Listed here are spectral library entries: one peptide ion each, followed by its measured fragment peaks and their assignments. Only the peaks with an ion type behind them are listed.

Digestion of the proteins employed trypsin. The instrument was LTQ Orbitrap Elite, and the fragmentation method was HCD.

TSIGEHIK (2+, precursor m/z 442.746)
mz:129.103; intensity:9; id:y1-H2O
mz:130.086; intensity:6; id:y1-NH3
mz:147.113; intensity:11; id:y1
mz:161.092; intensity:53; id:a2
mz:171.077; intensity:6; id:b2-H2O
mz:173.129; intensity:18; id:int SI-CO
mz:189.087; intensity:40; id:b2
mz:201.124; intensity:4; id:int SI
mz:251.151; intensity:5; id:int HI
mz:260.198; intensity:6; id:y2
mz:284.162; intensity:8; id:b3-H2O
mz:306.121; intensity:2; id:int GEH-H2O
mz:324.130; intensity:22; id:int GEH
mz:348.705; intensity:15; id:y6++
mz:392.223; intensity:7; id:y7++
mz:397.257; intensity:15; id:y3
mz:433.744; intensity:5; id:p-H2O++
mz:437.215; intensity:24; id:int IGEH
mz:526.301; intensity:6; id:y4
mz:565.306; intensity:3; id:y5-H2O
mz:583.321; intensity:100; id:y5
mz:696.405; intensity:69; id:y6
mz:783.438; intensity:27; id:y7
P(correct): 99%

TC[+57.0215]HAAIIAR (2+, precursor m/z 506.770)
mz:175.119; intensity:61; id:y1
mz:209.104; intensity:15; id:int HA
mz:229.130; intensity:23; id:y2-NH3
mz:262.087; intensity:13; id:b2
mz:376.234; intensity:84; id:y7++
mz:399.146; intensity:22; id:b3
mz:456.248; intensity:20; id:y8++
mz:472.329; intensity:11; id:y4
mz:497.775; intensity:16; id:p-H2O++
mz:543.361; intensity:61; id:y5
mz:614.399; intensity:100; id:y6
mz:751.458; intensity:76; id:y7
P(correct): 99%

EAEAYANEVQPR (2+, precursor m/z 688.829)
mz:136.076; intensity:15; id:immonium Y
mz:173.093; intensity:16; id:a2
mz:175.120; intensity:24; id:y1
mz:183.077; intensity:22; id:b2-H2O
mz:201.087; intensity:40; id:b2
mz:272.171; intensity:39; id:y2
mz:312.120; intensity:25; id:b3-H2O
mz:330.130; intensity:24; id:b3
mz:343.162; intensity:15; id:int NEV
mz:383.155; intensity:20; id:b4-H2O
mz:400.231; intensity:18; id:y3
mz:499.299; intensity:22; id:y4
mz:628.343; intensity:19; id:y5
mz:742.380; intensity:55; id:y6
mz:813.421; intensity:100; id:y7
mz:976.489; intensity:74; id:y8
mz:1047.530; intensity:42; id:y9
mz:1176.572; intensity:23; id:y10
P(correct): 99%

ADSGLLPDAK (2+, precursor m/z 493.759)
mz:129.103; intensity:100; id:y1-H2O
mz:130.087; intensity:10; id:y1-NH3
mz:147.113; intensity:21; id:y1
mz:159.077; intensity:31; id:a2
mz:187.072; intensity:41; id:b2
mz:201.125; intensity:9; id:y2-NH3
mz:213.088; intensity:7; id:int PD
mz:218.151; intensity:46; id:y2
mz:284.126; intensity:7; id:int PDA
mz:313.113; intensity:15; id:b4-H2O
mz:326.171; intensity:10; id:int LPD
mz:333.178; intensity:8; id:y3
mz:412.220; intensity:8; id:y4-H2O
mz:430.231; intensity:97; id:y4
mz:543.315; intensity:45; id:y5
mz:656.400; intensity:14; id:y6
mz:713.421; intensity:26; id:y7
mz:800.454; intensity:29; id:y8
P(correct): 99%

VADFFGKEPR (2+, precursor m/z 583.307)
mz:120.081; intensity:47; id:immonium F
mz:143.118; intensity:43; id:a2
mz:171.114; intensity:25; id:b2
mz:272.172; intensity:100; id:y2
mz:286.141; intensity:56; id:b3
mz:367.204; intensity:16; id:y6++
mz:401.215; intensity:17; id:y3
mz:440.740; intensity:36; id:y7++
mz:498.254; intensity:27; id:y8++
mz:529.308; intensity:16; id:y4
mz:533.771; intensity:52; id:y9++
mz:569.302; intensity:10; id:y5-NH3
mz:574.305; intensity:20; id:p-H2O++
mz:574.799; intensity:11; id:p-NH3++
mz:586.334; intensity:87; id:y5
mz:733.397; intensity:92; id:y6
mz:880.469; intensity:34; id:y7
mz:894.442; intensity:17; id:b8
mz:995.499; intensity:75; id:y8
mz:1066.527; intensity:14; id:y9
P(correct): 99%

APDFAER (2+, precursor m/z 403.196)
mz:120.081; intensity:24; id:immonium F
mz:141.103; intensity:24; id:a2
mz:175.119; intensity:99; id:y1
mz:367.678; intensity:99; id:y6++
mz:375.201; intensity:23; id:y3
mz:522.269; intensity:69; id:y4
mz:637.296; intensity:100; id:y5
mz:734.350; intensity:25; id:y6
P(correct): 99%